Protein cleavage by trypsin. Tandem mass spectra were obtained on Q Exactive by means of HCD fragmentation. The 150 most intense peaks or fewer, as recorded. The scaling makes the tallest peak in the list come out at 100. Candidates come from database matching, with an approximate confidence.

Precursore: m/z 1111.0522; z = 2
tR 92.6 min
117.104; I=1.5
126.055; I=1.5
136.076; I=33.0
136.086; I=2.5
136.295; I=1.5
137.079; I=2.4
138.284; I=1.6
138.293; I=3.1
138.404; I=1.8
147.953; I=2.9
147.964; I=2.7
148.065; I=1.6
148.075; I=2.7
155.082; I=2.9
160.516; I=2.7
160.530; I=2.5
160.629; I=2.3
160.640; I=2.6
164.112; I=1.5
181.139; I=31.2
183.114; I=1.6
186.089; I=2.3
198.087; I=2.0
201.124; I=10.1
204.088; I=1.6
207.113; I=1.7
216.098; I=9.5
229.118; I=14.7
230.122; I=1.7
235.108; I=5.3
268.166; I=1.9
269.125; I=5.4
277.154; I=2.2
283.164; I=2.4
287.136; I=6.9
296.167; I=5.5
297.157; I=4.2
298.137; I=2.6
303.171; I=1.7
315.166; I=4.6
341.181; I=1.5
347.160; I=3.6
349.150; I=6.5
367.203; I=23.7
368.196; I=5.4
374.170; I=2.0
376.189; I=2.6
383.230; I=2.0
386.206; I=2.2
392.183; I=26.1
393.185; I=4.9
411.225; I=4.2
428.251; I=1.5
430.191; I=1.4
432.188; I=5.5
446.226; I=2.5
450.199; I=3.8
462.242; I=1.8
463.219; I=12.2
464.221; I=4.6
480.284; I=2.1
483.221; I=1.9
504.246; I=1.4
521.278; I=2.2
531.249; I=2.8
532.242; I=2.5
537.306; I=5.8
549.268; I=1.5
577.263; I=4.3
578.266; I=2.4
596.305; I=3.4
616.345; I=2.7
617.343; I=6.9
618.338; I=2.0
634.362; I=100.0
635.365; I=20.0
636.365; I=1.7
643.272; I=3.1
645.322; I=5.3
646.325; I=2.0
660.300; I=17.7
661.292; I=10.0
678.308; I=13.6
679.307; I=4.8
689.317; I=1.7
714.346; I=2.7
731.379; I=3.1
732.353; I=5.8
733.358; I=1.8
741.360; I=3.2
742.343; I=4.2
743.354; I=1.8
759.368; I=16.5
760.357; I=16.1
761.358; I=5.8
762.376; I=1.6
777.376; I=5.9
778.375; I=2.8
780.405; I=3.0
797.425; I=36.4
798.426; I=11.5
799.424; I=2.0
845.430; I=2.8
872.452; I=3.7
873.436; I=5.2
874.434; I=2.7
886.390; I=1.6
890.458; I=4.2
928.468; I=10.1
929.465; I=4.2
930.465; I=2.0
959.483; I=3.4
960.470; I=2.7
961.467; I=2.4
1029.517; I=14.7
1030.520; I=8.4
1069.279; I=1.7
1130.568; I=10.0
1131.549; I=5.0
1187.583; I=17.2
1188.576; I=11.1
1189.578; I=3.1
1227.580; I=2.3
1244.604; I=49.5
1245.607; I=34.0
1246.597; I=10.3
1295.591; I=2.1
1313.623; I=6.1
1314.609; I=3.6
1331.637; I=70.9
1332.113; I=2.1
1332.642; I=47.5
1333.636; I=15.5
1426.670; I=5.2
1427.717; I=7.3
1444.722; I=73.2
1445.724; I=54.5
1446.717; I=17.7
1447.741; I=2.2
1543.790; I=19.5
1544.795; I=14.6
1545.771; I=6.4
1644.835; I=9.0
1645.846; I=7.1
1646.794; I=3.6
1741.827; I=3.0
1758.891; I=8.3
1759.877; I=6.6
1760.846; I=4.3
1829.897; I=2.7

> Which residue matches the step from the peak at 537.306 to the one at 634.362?
The peaks are 97.056 apart, matching proline (P) with residue mass 97.053.

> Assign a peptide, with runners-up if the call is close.
DLYANTVLSGGTTMYPGIADR[Label:13C(6)]
Estimated confidence: 99%
Runners-up: none

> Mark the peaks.
mz,ion
181.14,y1
296.17,y2
367.20,y3
480.28,y4
537.31,y5
634.36,y6
797.43,y7
928.47,y8
1029.52,y9
1130.57,y10
1187.58,y11
1244.60,y12
1331.64,y13
1444.72,y14
1543.79,y15
1644.84,y16
1758.89,y17
229.12,b2
392.18,b3
463.22,b4
577.26,b5
678.31,b6
777.38,b7
890.46,b8
164.11,y1-NH3
616.35,y6-H2O
780.41,y7-NH3
1227.58,y12-NH3
1313.62,y13-H2O
1314.61,y13-NH3
714.35,y14-NH3++
374.17,b3-H2O
660.30,b6-H2O
759.37,b7-H2O
760.36,b7-NH3
872.45,b8-H2O
873.44,b8-NH3
959.48,b9-H2O
960.47,b9-NH3
201.12,a2
549.27,a5
155.08,int. PG
186.09,int. AN
198.09,int. NT-H2O
207.11,int. YA-CO
216.10,int. NT
235.11,int. YA
268.17,int. PGI
269.13,int. ANT-H2O
277.15,int. LY
287.14,int. ANT
297.16,int. NTV-H2O
315.17,int. NTV
349.15,int. YAN
386.21,int. ANTV
428.25,int. NTVL
450.20,int. YANT
136.08,imm Y
137.08,imm Y isotope
230.12,b2 isotope
393.19,b3 isotope
464.22,b4 isotope
578.27,b5 isotope
635.37,y6 isotope
636.37,y6 2nd isotope
679.31,b6 isotope
761.36,b7-NH3 isotope
778.38,b7 isotope
798.43,y7 isotope
799.42,y7 2nd isotope
874.43,b8-NH3 isotope
929.47,y8 isotope
930.47,y8 2nd isotope
961.47,b9-NH3 isotope
1030.52,y9 isotope
1188.58,y11 isotope
1189.58,y11 2nd isotope
1245.61,y12 isotope
1332.64,y13 isotope
1333.64,y13 2nd isotope
1445.72,y14 isotope
1446.72,y14 2nd isotope
1544.80,y15 isotope
1645.85,y16 isotope

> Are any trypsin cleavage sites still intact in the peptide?
None were missed.

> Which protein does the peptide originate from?
Actin, cytoplasmic 2 (ACTG1, P63261), residues 292 to 312 (shared; other genes: 1).